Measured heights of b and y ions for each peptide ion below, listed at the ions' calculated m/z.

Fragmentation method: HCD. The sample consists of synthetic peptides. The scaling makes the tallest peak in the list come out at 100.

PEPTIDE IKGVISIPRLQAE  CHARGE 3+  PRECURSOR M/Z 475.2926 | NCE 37
(148.060 55) (y1)
(219.098 20) (y2)
(242.186 15) (b2)
(299.208 7) (b3)
(299.700 1) (b6 2+)
(347.156 1) (y3)
(398.276 11) (b4)
(460.240 1) (y4)
(482.819 1) (b9 2+)
(511.360 3) (b5)
(539.361 3) (b10 2+)
(598.392 17) (b6)
(603.390 1) (b11 2+)
(616.341 4) (y5)
(711.476 1) (b7)
(713.394 100) (y6)
(826.478 2) (y7)
(913.510 3) (y8)

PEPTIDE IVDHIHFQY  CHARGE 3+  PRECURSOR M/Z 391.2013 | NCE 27
(182.081 100) (y1)
(213.160 20) (b2)
(310.140 8) (y2)
(328.187 4) (b3)
(358.198 42) (b6 2+)
(422.709 11) (y6 2+)
(431.732 21) (b7 2+)
(457.208 4) (y3)
(465.246 49) (b4)
(480.222 15) (y7 2+)
(495.761 17) (b8 2+)
(529.756 22) (y8 2+)
(578.330 20) (b5)
(594.267 8) (y4)
(707.351 6) (y5)
(715.389 72) (b6)
(844.410 5) (y6)
(862.457 24) (b7)
(959.437 4) (y7)

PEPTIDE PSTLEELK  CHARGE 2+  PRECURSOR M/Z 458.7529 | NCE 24
(147.113 22) (y1)
(185.092 35) (b2)
(260.197 41) (y2)
(286.140 8) (b3)
(316.187 1) (y5 2+)
(366.711 1) (y6 2+)
(389.239 7) (y3)
(399.224 5) (b4)
(518.282 15) (y4)
(528.266 7) (b5)
(631.366 21) (y5)
(657.309 21) (b6)
(732.414 73) (y6)
(770.393 5) (b7)
(819.446 100) (y7)

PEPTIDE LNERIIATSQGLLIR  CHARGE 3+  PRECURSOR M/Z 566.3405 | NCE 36
(175.119 28) (y1)
(201.147 1) (y3 2+)
(228.134 5) (b2)
(257.143 3) (b4 2+)
(257.689 1) (y4 2+)
(288.203 15) (y2)
(313.685 3) (b5 2+)
(401.287 27) (y3)
(405.745 1) (b7 2+)
(444.269 1) (y8 2+)
(456.269 1) (b8 2+)
(513.278 23) (b4)
(514.371 15) (y4)
(571.393 100) (y5)
(592.325 2) (b11 2+)
(626.362 29) (b5)
(670.922 3) (y12 2+)
(699.451 37) (y6)
(735.444 7) (y13 2+)
(739.446 26) (b6)
(786.483 32) (y7)
(792.465 11) (y14 2+)
(810.483 37) (b7)
(887.531 17) (y8)
(911.531 10) (b8)
(958.568 12) (y9)
(998.563 6) (b9)
(1071.652 1) (y10)
(1183.643 4) (b11)

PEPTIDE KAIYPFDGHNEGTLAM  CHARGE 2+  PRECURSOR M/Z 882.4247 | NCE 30
(150.058 12) (y1)
(200.139 17) (b2)
(221.095 14) (y2)
(313.223 45) (b3)
(334.180 5) (y3)
(476.287 100) (b4)
(515.261 6) (b9 2+)
(572.283 18) (b10 2+)
(636.804 29) (b11 2+)
(644.785 3) (y12 2+)
(665.315 27) (b12 2+)
(715.839 74) (b13 2+)
(720.408 4) (b6)
(735.334 5) (y7)
(772.381 39) (b14 2+)
(807.899 42) (b15 2+)
(835.435 15) (b7)
(872.393 5) (y8)
(892.456 4) (b8)
(929.415 11) (y9)
(1029.515 16) (b9)
(1044.442 4) (y10)
(1143.558 6) (b10)
(1272.601 8) (b11)
(1288.563 48) (y12)
(1329.622 3) (b12)
(1451.626 9) (y13)

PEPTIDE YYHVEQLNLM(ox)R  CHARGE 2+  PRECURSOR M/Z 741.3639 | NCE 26
(175.119 4) (y1)
(322.154 2) (y2)
(327.134 1) (b2)
(435.238 3) (y3)
(464.193 50) (b3)
(549.281 9) (y4)
(563.261 20) (b4)
(578.301 100) (y9 2+)
(659.832 14) (y10 2+)
(662.365 8) (y5)
(692.304 10) (b5)
(790.424 13) (y6)
(820.362 6) (b6)
(919.467 46) (y7)
(933.446 6) (b7)
(1018.535 32) (y8)
(1047.489 3) (b8)
(1155.594 8) (y9)
(1160.573 3) (b9)
(1307.609 1) (b10)

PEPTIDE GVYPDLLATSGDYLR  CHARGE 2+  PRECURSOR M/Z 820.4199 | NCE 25
(157.097 2) (b2)
(175.119 2) (y1)
(288.203 1) (y2)
(320.160 9) (b3)
(417.213 1) (b4)
(451.266 4) (y3)
(498.261 1) (y9 2+)
(532.240 1) (b5)
(554.803 1) (y10 2+)
(566.293 1) (y4)
(623.315 9) (y5)
(645.324 8) (b6)
(660.843 100) (y12 2+)
(710.347 14) (y6)
(742.375 66) (y13 2+)
(758.408 9) (b7)
(811.394 31) (y7)
(829.445 4) (b8)
(882.432 49) (y8)
(930.493 2) (b9)
(995.516 27) (y9)
(1017.525 1) (b10)
(1108.600 7) (y10)
(1189.573 1) (b12)
(1223.627 6) (y11)
(1320.679 42) (y12)
(1352.637 1) (b13)
(1465.721 1) (b14)
(1483.743 2) (y13)

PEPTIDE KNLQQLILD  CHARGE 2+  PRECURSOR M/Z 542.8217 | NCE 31
(134.045 11) (y1)
(242.648 2) (b4 2+)
(243.145 3) (b2)
(247.129 95) (y2)
(306.677 32) (b5 2+)
(356.229 7) (b3)
(360.213 3) (y3)
(363.219 18) (b6 2+)
(419.761 2) (b7 2+)
(473.297 1) (y4)
(484.288 13) (b4)
(601.356 1) (y5)
(612.346 68) (b5)
(725.430 100) (b6)
(838.515 85) (b7)
(951.599 3) (b8)

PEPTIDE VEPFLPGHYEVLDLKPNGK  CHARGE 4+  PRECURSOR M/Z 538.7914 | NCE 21
(147.113 1) (y1)
(229.118 25) (b2)
(326.171 1) (b3)
(328.708 6) (y6 2+)
(415.230 1) (y4)
(492.298 1) (y9 2+)
(520.764 1) (b9 2+)
(522.947 4) (y14 3+)
(543.325 1) (y5)
(556.819 1) (y10 2+)
(560.642 3) (y15 3+)
(586.324 1) (b5)
(609.665 2) (y16 3+)
(634.819 4) (b11 2+)
(638.351 1) (y11 2+)
(642.016 100) (y17 3+)
(650.344 1) (b17 3+)
(656.409 1) (y6)
(685.030 1) (y18 3+)
(691.361 1) (b12 2+)
(771.436 1) (y7)
(783.917 12) (y14 2+)
(840.459 4) (y15 2+)
(913.994 1) (y16 2+)

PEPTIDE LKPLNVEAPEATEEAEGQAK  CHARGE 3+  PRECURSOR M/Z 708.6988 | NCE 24
(147.113 7) (y1)
(218.150 13) (y2)
(242.186 33) (b2)
(302.158 1) (y6 2+)
(339.239 1) (b3)
(346.208 4) (y3)
(366.680 1) (y7 2+)
(397.742 3) (b7 2+)
(403.230 30) (y4)
(431.201 5) (y8 2+)
(433.261 5) (b8 2+)
(452.323 1) (b4)
(481.725 24) (y9 2+)
(481.787 3) (b9 2+)
(517.243 10) (y10 2+)
(532.273 34) (y5)
(546.308 21) (b10 2+)
(566.366 2) (b5)
(581.827 21) (b11 2+)
(603.310 65) (y6)
(630.291 100) (y12 2+)
(632.351 18) (b12 2+)
(665.434 8) (b6)
(665.810 18) (y13 2+)
(696.872 16) (b13 2+)
(732.352 84) (y7)
(761.393 20) (b14 2+)
(779.865 2) (y15 2+)
(794.477 16) (b7)
(796.912 10) (b15 2+)
(836.887 1) (y16 2+)
(861.395 57) (y8)
(865.514 58) (b8)
(889.944 2) (b17 2+)
(941.955 28) (y18 2+)
(953.973 4) (b18 2+)
(962.443 51) (y9)
(989.492 3) (b19 2+)
(1033.480 23) (y10)
(1091.609 22) (b10)
(1162.522 7) (y11)
(1162.647 29) (b11)
(1259.575 18) (y12)
(1263.694 8) (b12)
(1330.612 2) (y13)
(1392.737 2) (b13)
(1459.655 2) (y14)